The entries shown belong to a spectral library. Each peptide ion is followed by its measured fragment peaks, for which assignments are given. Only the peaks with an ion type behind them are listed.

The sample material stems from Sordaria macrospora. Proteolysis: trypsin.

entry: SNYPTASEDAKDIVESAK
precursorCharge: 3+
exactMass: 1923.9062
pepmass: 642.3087
Mz: [147.11, 171.11, 173.09, 181.10, 185.06, 199.11, 201.12, 202.08, 218.15, 233.13, 252.13, 261.12, 270.14, 305.18, 348.12, 357.18, 365.15, 434.22, 480.77, 520.93, 533.29, 601.24, 646.31, 681.84, 723.35, 732.36, 743.39, 761.40, 771.88, 780.89, 853.41, 862.41, 889.49, 960.54, 1075.57, 1204.60, 1291.65, 1362.68, 1463.72]
y: [79, 57, 33, 85, 124, 91, 156, 999, 40, 66, 93, 30, 45, 162, 27, 26, 96, 92, 44, 65, 85, 95, 146, 222, 27, 289, 30, 186, 105, 826, 26, 170, 66, 177, 156, 105, 191, 155, 47]
label: ["y1", "int(PT-CO)", "int(TA)", "int(PT-H2O)", "b2-NH3", "int(PT)", "y2-NH3", "b2", "y2", "int(YP-CO)", "int(PTA-H2O)", "int(YP)", "int(PTA)", "y3", "b3-NH3", "int(PTAS)", "b3", "y4", "y9^2+", "y15^3+", "y5", "int(PTASED)", "y12^2+", "y13^2+", "y14-H2O^2+", "y14^2+", "y7-H2O", "y7", "y15-H2O^2+", "y15^2+", "y16-H2O^2+", "y16^2+", "y8", "y9", "y10", "y11", "y12", "y13", "y14"]
ID confidence: 99%

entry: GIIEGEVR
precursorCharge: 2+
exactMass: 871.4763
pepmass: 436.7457
Mz: [72.08, 86.10, 102.06, 143.12, 171.11, 175.12, 215.14, 243.13, 257.16, 274.19, 284.20, 300.16, 351.69, 415.18, 460.25, 571.28, 589.29, 702.38]
y: [46, 999, 15, 881, 262, 104, 180, 151, 22, 266, 67, 18, 64, 13, 725, 72, 776, 511]
label: ["imm. V", "imm. L/I", "imm. E", "a2", "b2", "y1", "int(IE-CO)", "int(IE)", "y2-NH3", "y2", "b3", "int(IEG)", "y6^2+", "int(EGEV)", "y4", "y5-H2O", "y5", "y6"]
ID confidence: 99%